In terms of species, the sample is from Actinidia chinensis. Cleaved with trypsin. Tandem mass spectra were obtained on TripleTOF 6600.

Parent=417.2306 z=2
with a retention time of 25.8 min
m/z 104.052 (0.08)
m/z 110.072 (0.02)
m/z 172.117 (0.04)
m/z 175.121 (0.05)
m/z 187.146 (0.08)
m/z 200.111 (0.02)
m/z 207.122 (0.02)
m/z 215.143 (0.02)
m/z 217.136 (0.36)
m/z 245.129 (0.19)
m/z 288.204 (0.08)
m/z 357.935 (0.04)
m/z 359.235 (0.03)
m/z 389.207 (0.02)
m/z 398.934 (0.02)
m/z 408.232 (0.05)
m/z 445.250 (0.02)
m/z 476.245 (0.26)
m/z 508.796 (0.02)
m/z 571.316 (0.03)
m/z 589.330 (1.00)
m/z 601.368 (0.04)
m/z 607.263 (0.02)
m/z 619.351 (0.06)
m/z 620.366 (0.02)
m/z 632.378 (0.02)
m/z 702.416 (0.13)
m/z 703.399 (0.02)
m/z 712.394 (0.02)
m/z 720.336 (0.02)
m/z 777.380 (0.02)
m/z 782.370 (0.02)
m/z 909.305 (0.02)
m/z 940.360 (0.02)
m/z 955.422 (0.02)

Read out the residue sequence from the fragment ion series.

Precursor (2+) at m/z 417.2306: neutral mass 832.447 Da.

Starting from water plus a proton (19.018), the y series reads from the C-terminus:
y1 175.121: +156.103 = R
y 476.245: +301.124 = possibly D + W (order not shown)
y 589.330: +113.085 = L/I
y 702.416: +113.086 = L/I
MH+ - last y ion: 131.04 = M

Take a proton (1.007) as the start and read the b series from the N-terminus:
b2 245.129: +244.122 = possibly F + P, or L/I + M (order not shown)
b4 445.250: +200.121 = possibly L/I + S, or T + V (order not shown)
Subtract the last b ion from the whole peptide (MH+, less water): 370.19 = residues left unassigned

b 445.250 plus y 476.245 differs from the neutral mass plus two protons by 87.03 = S
b 445.250 plus y 175.121 differs from the neutral mass plus two protons by 214.09 = possibly D + V (order not shown)

So far the sequence reads MLLS{214.09}R, with masses in place of the unread parts. Mass does not tell L from I, so L stands for either.

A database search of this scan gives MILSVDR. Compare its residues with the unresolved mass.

VD weighs 214.095, for the gap of 214.09.
Total: 832.448 Da calculated, 832.447 Da from the precursor.

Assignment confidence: very high, 98%
Assignments: 104.052 imm(M), 175.121 y(1), 217.136 a(2), 245.129 b(2), 408.232 precursor-H2O 2+, 445.250 b(4), 476.245 y(4), 571.316 y(5)-H2O, 589.330 y(5), 702.416 y(6)